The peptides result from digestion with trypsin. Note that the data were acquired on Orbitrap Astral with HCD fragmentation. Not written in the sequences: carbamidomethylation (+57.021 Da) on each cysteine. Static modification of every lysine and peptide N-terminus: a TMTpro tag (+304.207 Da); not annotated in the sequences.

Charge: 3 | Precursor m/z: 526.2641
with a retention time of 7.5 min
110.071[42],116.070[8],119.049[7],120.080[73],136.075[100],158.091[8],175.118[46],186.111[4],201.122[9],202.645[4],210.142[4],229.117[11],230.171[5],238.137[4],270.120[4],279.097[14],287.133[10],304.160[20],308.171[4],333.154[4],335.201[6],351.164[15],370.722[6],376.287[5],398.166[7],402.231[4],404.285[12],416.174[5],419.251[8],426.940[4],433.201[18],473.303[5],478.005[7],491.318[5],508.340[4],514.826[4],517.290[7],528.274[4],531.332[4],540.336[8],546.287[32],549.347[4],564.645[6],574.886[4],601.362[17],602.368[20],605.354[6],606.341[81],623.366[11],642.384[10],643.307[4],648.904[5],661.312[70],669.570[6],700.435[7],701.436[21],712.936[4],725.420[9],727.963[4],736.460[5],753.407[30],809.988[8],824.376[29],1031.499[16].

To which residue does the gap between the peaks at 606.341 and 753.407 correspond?
The residue mass of phenylalanine (F) is 147.068, which matches the gap of 147.066.

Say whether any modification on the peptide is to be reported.
No, none to report.

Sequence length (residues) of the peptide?
The peptide is 10 residues long.

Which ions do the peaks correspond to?
136.075: immonium Y
606.341: b3
120.080: immonium F
661.312: y5
175.118: y1
546.287: y4
753.407: b4
824.376: y6
304.160: y2
433.201: y3
1031.499: b6
279.097: int. YD
404.285: b1
229.117: int. DI
287.133: y2-NH3
201.122: int. DI-CO
158.091: y1-NH3
416.174: y3-NH3
473.303: b2-H2O
376.287: a1
491.318: b2
643.307: y5-H2O
528.274: y4-H2O

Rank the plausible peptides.
VSDFYDIEER - 0.99

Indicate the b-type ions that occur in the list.
b1, b2, b3, b4 and b6.